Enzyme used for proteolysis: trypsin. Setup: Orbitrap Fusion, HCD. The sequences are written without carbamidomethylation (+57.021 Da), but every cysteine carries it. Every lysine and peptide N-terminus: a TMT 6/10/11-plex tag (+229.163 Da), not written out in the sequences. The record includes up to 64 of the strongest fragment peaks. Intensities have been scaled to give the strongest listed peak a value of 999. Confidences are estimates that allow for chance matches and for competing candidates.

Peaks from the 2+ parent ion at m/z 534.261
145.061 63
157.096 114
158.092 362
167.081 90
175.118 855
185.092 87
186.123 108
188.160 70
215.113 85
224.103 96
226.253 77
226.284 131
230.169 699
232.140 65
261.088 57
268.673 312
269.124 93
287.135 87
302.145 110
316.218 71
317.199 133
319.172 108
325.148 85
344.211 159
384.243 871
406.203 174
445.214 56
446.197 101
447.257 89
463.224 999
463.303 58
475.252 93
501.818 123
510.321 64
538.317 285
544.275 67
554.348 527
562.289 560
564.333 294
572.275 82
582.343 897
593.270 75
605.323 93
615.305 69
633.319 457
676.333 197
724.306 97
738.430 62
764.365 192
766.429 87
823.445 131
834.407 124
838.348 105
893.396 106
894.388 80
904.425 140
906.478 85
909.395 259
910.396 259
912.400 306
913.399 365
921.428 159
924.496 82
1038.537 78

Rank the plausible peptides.
NMSAMER, very high, 99%

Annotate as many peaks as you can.
158.09 y1-NH3, 175.12 y1, 230.17 cleaved tag, 287.14 y2-NH3, 316.22 a1, 344.21 b1, 447.26 a2, 475.25 b2, 544.28 b3-H2O, 562.29 b3, 593.27 y5, 605.32 a4, 615.31 b4-H2O, 633.32 b4, 724.31 y6, 764.37 b5, 893.40 b6

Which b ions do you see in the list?
b1, b2, b3, b4, b5 and b6.

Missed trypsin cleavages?
None.

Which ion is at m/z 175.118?
m/z 175.118: y1, the last residue (R), charge 1+.

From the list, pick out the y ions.
y1, y5 and y6.